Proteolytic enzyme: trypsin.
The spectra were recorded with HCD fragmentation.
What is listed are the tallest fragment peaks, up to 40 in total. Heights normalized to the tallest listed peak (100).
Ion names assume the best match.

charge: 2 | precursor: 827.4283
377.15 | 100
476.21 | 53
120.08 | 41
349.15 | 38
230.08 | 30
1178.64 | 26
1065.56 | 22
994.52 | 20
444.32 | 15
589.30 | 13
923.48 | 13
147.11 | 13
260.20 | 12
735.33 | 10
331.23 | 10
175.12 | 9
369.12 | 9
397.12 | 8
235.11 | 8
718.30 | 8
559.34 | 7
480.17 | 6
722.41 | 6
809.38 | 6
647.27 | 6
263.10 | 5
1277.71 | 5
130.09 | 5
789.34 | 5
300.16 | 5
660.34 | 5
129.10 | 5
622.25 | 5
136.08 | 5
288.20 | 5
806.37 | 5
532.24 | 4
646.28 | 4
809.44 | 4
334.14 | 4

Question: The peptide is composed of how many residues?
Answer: Its length is 15 residues.

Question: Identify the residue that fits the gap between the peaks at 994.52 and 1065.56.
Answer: The gap is 71.04, which matches alanine (A), residue mass 71.04.

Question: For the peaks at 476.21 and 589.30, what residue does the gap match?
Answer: The residue matching the gap of 113.09 is leucine or isoleucine (L/I), residue mass 113.08.

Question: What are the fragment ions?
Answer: b3 = 377.15, b4 = 476.21, imm. F = 120.08, a3 = 349.15, b2 = 230.08, y11 = 1178.64, y10 = 1065.56, y9 = 994.52, y4 = 444.32, b5 = 589.30, y8 = 923.48, y1 = 147.11, y2 = 260.20, y3 = 331.23, int(DF-CO) = 235.11, y5 = 559.34, int(NSYD) = 480.17, y6 = 722.41, int(DF) = 263.10, y12 = 1277.71, y1-NH3 = 130.09, int(DLA) = 300.16, b6 = 660.34, y1-H2O = 129.10, imm. Y = 136.08, y7 = 809.44

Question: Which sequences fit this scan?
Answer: (+43.01)-ADFVLAANSYDLAIK [99%]

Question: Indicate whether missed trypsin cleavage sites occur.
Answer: No, none.

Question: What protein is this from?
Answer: Peptidyl-prolyl cis-trans isomerase FKBP8 (FKBP8, Q14318), residues 235 to 249.